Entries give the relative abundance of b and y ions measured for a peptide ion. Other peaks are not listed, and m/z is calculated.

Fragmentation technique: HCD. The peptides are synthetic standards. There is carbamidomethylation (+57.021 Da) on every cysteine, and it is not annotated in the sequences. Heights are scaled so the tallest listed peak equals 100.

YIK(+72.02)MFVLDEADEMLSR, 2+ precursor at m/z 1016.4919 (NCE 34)
Mz 175.119; intensity 23; label y1
Mz 262.151; intensity 13; label y2
Mz 277.155; intensity 15; label b2
Mz 375.235; intensity 9; label y3
Mz 477.271; intensity 96; label b3
Mz 506.276; intensity 26; label y4
Mz 533.229; intensity 1; label y9(2+)
Mz 606.305; intensity 1; label b9(2+)
Mz 608.311; intensity 7; label b4
Mz 635.318; intensity 70; label y5
Mz 750.345; intensity 15; label y6
Mz 755.380; intensity 5; label b5
Mz 821.382; intensity 30; label y7
Mz 854.448; intensity 2; label b6
Mz 950.425; intensity 70; label y8
Mz 1065.452; intensity 67; label y9
Mz 1178.536; intensity 100; label y10
Mz 1277.604; intensity 70; label y11
Mz 1424.673; intensity 78; label y12
Mz 1555.713; intensity 54; label y13
Mz 1755.829; intensity 13; label y14

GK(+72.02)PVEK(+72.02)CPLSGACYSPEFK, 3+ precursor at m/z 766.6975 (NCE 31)
Mz 147.113; intensity 81; label y1
Mz 258.145; intensity 100; label b2
Mz 294.181; intensity 24; label y2
Mz 423.224; intensity 6; label y3
Mz 454.266; intensity 30; label b4
Mz 520.277; intensity 68; label y4
Mz 520.758; intensity 1; label b8(2+)
Mz 583.309; intensity 16; label b5
Mz 607.309; intensity 39; label y5
Mz 649.326; intensity 8; label b11(2+)
Mz 764.860; intensity 3; label b13(2+)
Mz 770.372; intensity 42; label y6
Mz 783.425; intensity 35; label b6
Mz 858.392; intensity 3; label y14(2+)
Mz 972.448; intensity 9; label y16(2+)
Mz 1020.974; intensity 3; label y17(2+)
Mz 1040.508; intensity 5; label b8
Mz 1058.461; intensity 7; label y9

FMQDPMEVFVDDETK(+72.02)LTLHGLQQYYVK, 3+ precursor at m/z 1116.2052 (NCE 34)
Mz 147.113; intensity 62; label y1
Mz 246.181; intensity 35; label y2
Mz 279.116; intensity 69; label b2
Mz 409.245; intensity 42; label y3
Mz 572.308; intensity 35; label y4
Mz 828.425; intensity 36; label y6
Mz 998.531; intensity 100; label y8
Mz 1135.589; intensity 94; label y9
Mz 1185.105; intensity 29; label y19(2+)
Mz 1248.674; intensity 33; label y10
Mz 1349.721; intensity 51; label y11
Mz 1462.805; intensity 39; label y12

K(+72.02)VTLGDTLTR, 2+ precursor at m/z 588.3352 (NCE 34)
Mz 175.119; intensity 6; label y1
Mz 276.167; intensity 1; label y2
Mz 286.176; intensity 1; label b5(2+)
Mz 300.192; intensity 12; label b2
Mz 388.219; intensity 1; label y7(2+)
Mz 389.251; intensity 1; label y3
Mz 401.239; intensity 14; label b3
Mz 490.298; intensity 19; label y4
Mz 514.324; intensity 1; label b4
Mz 605.325; intensity 3; label y5
Mz 662.347; intensity 29; label y6
Mz 686.372; intensity 1; label b6
Mz 775.431; intensity 21; label y7
Mz 876.479; intensity 100; label y8
Mz 975.547; intensity 14; label y9

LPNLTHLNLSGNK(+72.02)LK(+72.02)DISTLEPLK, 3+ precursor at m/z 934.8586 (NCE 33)
Mz 147.113; intensity 19; label y1
Mz 211.144; intensity 17; label b2
Mz 260.197; intensity 9; label y2
Mz 300.192; intensity 12; label y5(2+)
Mz 325.187; intensity 21; label b3
Mz 357.250; intensity 100; label y3
Mz 438.271; intensity 15; label b4
Mz 452.256; intensity 6; label b8(2+)
Mz 486.292; intensity 19; label y4
Mz 508.798; intensity 2; label b9(2+)
Mz 539.319; intensity 5; label b5
Mz 552.314; intensity 2; label b10(2+)
Mz 599.376; intensity 9; label y5
Mz 608.345; intensity 5; label y10(2+)
Mz 637.846; intensity 2; label b12(2+)
Mz 676.378; intensity 15; label b6
Mz 700.424; intensity 16; label y6
Mz 737.904; intensity 33; label b13(2+)
Mz 764.945; intensity 2; label y12(2+)
Mz 787.456; intensity 51; label y7
Mz 789.462; intensity 20; label b7
Mz 794.446; intensity 3; label b14(2+)
Mz 894.504; intensity 2; label b15(2+)
Mz 900.540; intensity 30; label y8
Mz 903.505; intensity 22; label b8
Mz 952.018; intensity 6; label b16(2+)
Mz 1015.567; intensity 69; label y9
Mz 1016.589; intensity 55; label b9
Mz 1102.600; intensity 45; label b19(2+)
Mz 1103.621; intensity 35; label b10
Mz 1160.642; intensity 9; label b11
Mz 1215.683; intensity 72; label y10
Mz 1239.694; intensity 1; label y21(2+)
Mz 1274.685; intensity 32; label b12
Mz 1328.767; intensity 31; label y11
Mz 1474.801; intensity 14; label b13
Mz 1528.883; intensity 2; label y12
Mz 1587.885; intensity 12; label b14
Mz 1788.001; intensity 3; label b15